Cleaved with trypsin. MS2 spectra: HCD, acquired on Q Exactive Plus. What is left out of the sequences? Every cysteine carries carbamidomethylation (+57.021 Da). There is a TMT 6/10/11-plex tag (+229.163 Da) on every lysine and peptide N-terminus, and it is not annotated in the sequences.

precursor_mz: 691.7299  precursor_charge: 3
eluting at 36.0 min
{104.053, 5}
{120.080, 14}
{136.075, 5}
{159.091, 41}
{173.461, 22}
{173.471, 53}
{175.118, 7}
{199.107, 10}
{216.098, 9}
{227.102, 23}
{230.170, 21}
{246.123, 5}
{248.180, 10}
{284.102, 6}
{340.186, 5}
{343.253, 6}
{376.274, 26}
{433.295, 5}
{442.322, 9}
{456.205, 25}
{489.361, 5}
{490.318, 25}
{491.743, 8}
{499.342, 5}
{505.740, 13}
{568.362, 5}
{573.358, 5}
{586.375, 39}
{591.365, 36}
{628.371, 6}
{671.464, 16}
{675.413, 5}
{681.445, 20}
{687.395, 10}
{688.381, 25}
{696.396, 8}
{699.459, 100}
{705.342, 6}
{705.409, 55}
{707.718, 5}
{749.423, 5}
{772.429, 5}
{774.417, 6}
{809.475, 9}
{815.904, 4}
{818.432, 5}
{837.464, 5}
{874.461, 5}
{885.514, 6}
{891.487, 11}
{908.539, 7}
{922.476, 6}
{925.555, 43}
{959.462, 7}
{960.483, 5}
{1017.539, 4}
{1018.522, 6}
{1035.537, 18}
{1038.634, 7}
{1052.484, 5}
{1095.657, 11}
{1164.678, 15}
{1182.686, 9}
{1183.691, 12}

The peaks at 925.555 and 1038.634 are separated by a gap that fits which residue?
The residue mass of leucine or isoleucine (L/I) is 113.084, which matches the gap of 113.079.

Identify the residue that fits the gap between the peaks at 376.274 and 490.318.
A gap of 114.044 fits asparagine (N), residue mass 114.043.

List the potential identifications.
LVGSIPELGSWNTNK [very high]

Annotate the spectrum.
376.274 y1
490.318 y2
591.365 y3
705.409 y4
891.487 y5
1035.537 y7
343.253 b1
442.322 b2
499.342 b3
586.375 b4
699.459 b5
925.555 b7
1038.634 b8
1095.657 b9
1182.686 b10
573.358 y3-H2O
687.395 y4-H2O
688.381 y4-NH3
874.461 y5-NH3
1017.539 y7-H2O
1018.522 y7-NH3
568.362 b4-H2O
681.445 b5-H2O
1164.678 b10-H2O
671.464 a5
199.107 PE-CO internal
216.098 NT internal
227.102 PE internal
340.186 IPE internal
159.091 immonium W
230.170 tag ion
1183.691 b10 isotope

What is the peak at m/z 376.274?
It is y1 at m/z 376.274: the last residue (K), charge 1+.

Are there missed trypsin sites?
Zero missed sites.